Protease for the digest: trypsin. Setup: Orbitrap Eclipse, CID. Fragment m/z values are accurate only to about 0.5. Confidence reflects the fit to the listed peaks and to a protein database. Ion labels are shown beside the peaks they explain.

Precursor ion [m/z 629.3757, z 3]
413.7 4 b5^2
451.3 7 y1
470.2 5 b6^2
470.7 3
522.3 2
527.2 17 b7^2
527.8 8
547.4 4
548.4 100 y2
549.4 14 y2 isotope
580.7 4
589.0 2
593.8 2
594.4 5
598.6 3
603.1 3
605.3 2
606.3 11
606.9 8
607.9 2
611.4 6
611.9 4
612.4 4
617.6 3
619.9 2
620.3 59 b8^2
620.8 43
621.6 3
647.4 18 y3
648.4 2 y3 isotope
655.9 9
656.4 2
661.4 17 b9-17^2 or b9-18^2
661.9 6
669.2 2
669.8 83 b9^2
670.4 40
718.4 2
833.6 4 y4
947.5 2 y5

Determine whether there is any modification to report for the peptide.
Yes, the peptide bears a TMTpro tag on the N-terminus and a TMTpro tag on K11.

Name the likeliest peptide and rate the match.
[+304.2071]-ALHAELNWVPK[+304.2071]
Probability: 0.99